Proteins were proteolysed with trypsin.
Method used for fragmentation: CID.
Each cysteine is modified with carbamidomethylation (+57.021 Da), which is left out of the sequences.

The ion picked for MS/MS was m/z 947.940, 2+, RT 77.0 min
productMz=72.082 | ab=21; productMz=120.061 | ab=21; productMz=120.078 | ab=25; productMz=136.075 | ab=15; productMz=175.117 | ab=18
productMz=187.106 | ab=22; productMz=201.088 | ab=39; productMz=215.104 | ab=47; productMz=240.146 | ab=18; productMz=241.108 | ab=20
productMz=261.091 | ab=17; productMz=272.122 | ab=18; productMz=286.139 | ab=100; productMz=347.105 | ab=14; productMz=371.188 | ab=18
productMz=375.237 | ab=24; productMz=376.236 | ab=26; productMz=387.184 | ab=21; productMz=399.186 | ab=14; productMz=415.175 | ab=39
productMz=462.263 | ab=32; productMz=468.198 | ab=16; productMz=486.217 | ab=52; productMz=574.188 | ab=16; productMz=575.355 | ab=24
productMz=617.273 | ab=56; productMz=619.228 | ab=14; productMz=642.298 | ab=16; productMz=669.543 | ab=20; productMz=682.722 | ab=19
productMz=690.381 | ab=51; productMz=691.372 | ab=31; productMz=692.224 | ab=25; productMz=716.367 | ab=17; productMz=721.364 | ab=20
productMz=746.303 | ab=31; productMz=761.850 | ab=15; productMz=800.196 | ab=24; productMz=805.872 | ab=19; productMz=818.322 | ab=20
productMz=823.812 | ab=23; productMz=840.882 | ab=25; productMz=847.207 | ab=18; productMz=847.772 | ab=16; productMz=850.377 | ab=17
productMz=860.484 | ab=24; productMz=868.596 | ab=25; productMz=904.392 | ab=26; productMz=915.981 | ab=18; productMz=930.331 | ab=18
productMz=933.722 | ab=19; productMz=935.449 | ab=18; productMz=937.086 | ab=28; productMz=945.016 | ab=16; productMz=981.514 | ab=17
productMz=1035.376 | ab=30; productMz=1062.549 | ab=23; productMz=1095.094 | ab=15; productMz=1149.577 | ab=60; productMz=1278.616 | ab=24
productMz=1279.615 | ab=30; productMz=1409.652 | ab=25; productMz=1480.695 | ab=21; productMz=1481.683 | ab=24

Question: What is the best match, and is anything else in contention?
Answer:
#1 DVAEAMESDSGIDLSSLR | almost certain

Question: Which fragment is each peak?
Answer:
  72.082 imm V
  175.117 y1
  187.106 a2
  201.088 internal AE
  215.104 b2
  261.091 internal ME
  272.122 internal AEA
  286.139 b3
  375.237 y3
  415.175 b4
  462.263 y4
  486.217 b5
  575.355 y5
  690.381 y6
  746.303 b7
  840.882 y16 2+
  860.484 y8
  1035.376 b10
  1062.549 y10
  1149.577 y11
  1278.616 y12
  1279.615 y12 M+1
  1409.652 y13
  1480.695 y14